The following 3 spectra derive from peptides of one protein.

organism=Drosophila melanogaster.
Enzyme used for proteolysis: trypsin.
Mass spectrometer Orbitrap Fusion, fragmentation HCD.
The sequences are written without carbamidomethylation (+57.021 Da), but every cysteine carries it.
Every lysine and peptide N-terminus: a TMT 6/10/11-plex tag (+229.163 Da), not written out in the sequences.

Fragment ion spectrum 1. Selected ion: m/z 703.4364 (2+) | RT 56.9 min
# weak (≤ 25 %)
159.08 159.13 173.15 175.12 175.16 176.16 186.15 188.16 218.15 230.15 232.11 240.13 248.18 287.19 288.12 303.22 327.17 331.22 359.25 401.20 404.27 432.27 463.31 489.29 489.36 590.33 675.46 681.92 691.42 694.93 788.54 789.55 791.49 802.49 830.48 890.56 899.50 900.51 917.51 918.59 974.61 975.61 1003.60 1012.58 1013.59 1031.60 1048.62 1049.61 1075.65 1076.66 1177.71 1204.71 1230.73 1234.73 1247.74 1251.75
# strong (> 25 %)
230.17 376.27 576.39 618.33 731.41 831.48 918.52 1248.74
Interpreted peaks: 376.27 is y1 +K; 489.36 is y2 +I; 576.39 is y3 +S; 675.46 is y4 +V; 788.54 is y5 +I; 974.61 is y7 +GE; 1075.65 is y8 +T; 331.22 is b1 +T; 432.27 is b2 +T; 489.29 is b3 +G; 618.33 is b4 +E; 731.41 is b5 +I; 830.48 is b6 +V; 917.51 is b7 +S; 359.25 is y1-NH3; 899.50 is b7-H2O; 1012.58 is b8-H2O; 303.22 is a1; 404.27 is a2; 590.33 is a4; 802.49 is a6; 159.08 is int. TG; 288.12 is int. TGE; 401.20 is int. TGEI; 230.17 is whole tag
Potential peptides:
#1 TTGEIVSIK (confidence 99%)

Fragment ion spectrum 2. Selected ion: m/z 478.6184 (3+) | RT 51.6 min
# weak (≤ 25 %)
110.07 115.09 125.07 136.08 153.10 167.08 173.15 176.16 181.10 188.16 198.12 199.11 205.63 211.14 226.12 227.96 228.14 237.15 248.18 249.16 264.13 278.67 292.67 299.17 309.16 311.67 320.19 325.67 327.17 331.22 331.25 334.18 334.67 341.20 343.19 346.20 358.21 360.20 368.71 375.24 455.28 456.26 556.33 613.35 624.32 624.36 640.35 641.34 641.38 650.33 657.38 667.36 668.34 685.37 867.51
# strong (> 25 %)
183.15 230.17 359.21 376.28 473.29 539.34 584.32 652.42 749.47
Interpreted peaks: 376.28 is y1 +K; 539.34 is y2 +Y; 652.42 is y3 +L; 749.47 is y4 +P; 375.24 is y4++; 359.21 is b1 +E; 456.26 is b2 +P; 584.32 is b3 +Q; 685.37 is b4 +T; 667.36 is b4-H2O; 668.34 is b4-NH3; 331.22 is a1; 556.33 is a3; 657.38 is a4; 181.10 is int. TP-H2O; 183.15 is int. PL-CO; 198.12 is int. PQ-CO; 199.11 is int. TP; 211.14 is int. PL; 226.12 is int. PQ; 309.16 is int. PQT-H2O; 327.17 is int. PQT; 136.08 is immonium Y; 230.17 is whole tag
Potential peptides:
#1 EPQTPLYK (confidence 99%)

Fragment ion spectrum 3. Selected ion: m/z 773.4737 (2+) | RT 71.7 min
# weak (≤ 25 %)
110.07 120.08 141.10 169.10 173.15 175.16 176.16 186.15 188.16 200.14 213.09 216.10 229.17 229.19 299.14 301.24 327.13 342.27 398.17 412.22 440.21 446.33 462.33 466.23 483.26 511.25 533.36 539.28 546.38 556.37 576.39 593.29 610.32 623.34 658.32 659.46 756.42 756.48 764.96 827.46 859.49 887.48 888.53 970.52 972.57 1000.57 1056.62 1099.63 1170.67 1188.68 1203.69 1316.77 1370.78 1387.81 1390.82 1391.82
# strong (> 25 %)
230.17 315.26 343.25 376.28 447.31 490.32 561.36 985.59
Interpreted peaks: 376.28 is y1 +K; 447.31 is y2 +A; 546.38 is y3 +V; 659.46 is y4 +I; 888.53 is y6 +DN; 985.59 is y7 +P; 1056.62 is y8 +A; 1203.69 is y9 +F; 343.25 is b1 +I; 490.32 is b2 +F; 561.36 is b3 +A; 887.48 is b6 +PDN; 1000.57 is b7 +I; 1099.63 is b8 +V; 1170.67 is b9 +A; 756.48 is y5-NH3; 315.26 is a1; 462.33 is a2; 533.36 is a3; 859.49 is a6; 972.57 is a7; 764.96 is parent-NH3++; 141.10 is int. AP-CO; 169.10 is int. AP; 213.09 is int. PD; 327.13 is int. PDN; 398.17 is int. APDN; 440.21 is int. PDNI; 539.28 is int. PDNIV; 610.32 is int. PDNIVA; 120.08 is immonium F; 230.17 is whole tag
Potential peptides:
#1 IFAPDNIVAK (confidence 99%)

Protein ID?
Large ribosomal subunit protein eL20 (RpL18A, P41093).

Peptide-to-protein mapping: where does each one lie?
EPQTPLYK (22-29), IFAPDNIVAK (32-41), TTGEIVSIK (57-65).

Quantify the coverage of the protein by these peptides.
Sequence coverage is 15% (27 of 177 residues).